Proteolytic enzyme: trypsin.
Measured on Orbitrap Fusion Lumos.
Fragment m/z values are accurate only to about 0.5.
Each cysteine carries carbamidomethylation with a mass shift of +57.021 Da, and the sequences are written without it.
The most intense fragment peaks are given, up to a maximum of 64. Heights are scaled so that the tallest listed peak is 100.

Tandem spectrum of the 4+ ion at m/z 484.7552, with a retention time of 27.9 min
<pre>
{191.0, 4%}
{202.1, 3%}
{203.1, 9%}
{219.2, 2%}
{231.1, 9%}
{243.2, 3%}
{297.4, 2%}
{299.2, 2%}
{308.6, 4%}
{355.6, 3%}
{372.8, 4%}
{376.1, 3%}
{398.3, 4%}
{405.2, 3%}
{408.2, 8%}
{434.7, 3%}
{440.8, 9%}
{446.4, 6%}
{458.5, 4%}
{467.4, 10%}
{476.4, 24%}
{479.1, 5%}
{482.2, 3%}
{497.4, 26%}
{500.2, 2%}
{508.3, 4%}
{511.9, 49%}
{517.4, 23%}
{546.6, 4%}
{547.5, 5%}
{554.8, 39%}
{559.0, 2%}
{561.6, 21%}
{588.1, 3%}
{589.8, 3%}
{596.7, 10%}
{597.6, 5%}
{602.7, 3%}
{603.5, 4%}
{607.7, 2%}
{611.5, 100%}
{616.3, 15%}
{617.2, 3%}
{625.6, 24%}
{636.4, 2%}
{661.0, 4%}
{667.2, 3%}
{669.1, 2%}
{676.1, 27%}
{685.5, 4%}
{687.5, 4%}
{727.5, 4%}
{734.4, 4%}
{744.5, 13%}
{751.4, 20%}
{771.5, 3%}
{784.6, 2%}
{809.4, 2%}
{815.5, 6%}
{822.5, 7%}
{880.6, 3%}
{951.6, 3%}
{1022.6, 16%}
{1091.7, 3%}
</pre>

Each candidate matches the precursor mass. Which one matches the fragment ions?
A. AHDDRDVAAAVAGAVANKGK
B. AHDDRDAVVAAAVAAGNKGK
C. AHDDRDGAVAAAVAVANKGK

Option A. How many b and y ions does each candidate match? 27 for A, 15 for B and 12 for C.

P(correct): 0.99
Interpreted peaks: 511.9 is b(10)^2, 625.6 is b(13)^2, 476.4 is b(9)^2, 517.4 is y(5), 561.6 is b(11)^2, 1022.6 is b(10), 616.3 is y(6) or b(13)-H2O^2, 744.5 is y(8), 440.8 is b(8)^2, 815.5 is y(9), 446.4 is y(4), 687.5 is y(7), 661.0 is b(14)^2, 372.8 is y(8)^2, 727.5 is y(8)-NH3, 880.6 is b(8), 951.6 is b(9), 809.4 is b(7)